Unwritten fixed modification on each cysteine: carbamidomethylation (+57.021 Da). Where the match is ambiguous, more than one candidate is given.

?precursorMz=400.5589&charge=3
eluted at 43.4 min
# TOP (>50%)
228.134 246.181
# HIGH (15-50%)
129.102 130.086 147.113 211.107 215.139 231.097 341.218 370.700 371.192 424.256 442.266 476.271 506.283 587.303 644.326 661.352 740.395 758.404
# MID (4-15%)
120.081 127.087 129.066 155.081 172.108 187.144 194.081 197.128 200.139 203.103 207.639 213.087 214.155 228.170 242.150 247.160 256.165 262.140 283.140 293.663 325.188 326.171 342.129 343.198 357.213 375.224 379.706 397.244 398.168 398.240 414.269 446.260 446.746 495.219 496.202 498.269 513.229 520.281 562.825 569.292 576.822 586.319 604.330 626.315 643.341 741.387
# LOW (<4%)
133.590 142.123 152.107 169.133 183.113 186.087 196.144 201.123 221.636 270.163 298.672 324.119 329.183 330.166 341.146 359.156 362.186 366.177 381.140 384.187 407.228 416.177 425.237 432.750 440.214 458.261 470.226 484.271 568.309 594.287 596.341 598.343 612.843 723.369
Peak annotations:
internal PG-CO: 127.09
y1-H2O: 129.10
y1-NH3: 130.09
y1: 147.11
internal PG: 155.08
internal GQ: 186.09
internal LT-CO: 187.14
internal LT-H2O: 197.13
a2: 200.14
internal TE-CO: 203.10
b2-NH3: 211.11
internal TE-H2O: 213.09
internal QL-CO: 214.16
internal LT: 215.14
b2: 228.13
y2-H2O: 228.17
internal TE: 231.10
internal QL: 242.15
y2: 246.18
internal PGQ: 283.14
y5-H2O++: 293.66
internal QLT-H2O: 325.19
internal TEV: 330.17
internal QTE-H2O: 341.15
b3: 341.22
internal QLT: 343.20
y3-H2O: 357.21
internal QTE: 359.16
y7-H2O++: 370.70
y7-NH3++: 371.19
y3: 375.22
y7++: 379.71
internal TPGQ: 384.19
a4: 414.27
internal GQTE: 416.18
b4-H2O: 424.26
b4-NH3: 425.24
b4: 442.27
y4-H2O: 458.26
y4: 476.27
internal PGQTE: 513.23
y5-H2O: 586.32
y5-NH3: 587.30
b6: 596.34
y5: 604.33
y6-H2O: 643.34
y6-NH3: 644.33
y6: 661.35
y7-H2O: 740.40
y7: 758.40
Possible peptides: {"VQLTPGQTEVK": 0.99}
Mods: none; Formula: C52H90N14O18; Error: -0.7 ppm; Share of listed intensity explained: 76%; Backbone bonds with an ion: 9 of 10; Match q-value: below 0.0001; Order taken from the database: V1-Q2

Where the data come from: Peptides were produced with trypsin as the protease. Acquisition: HCD on Orbitrap Exploris 480.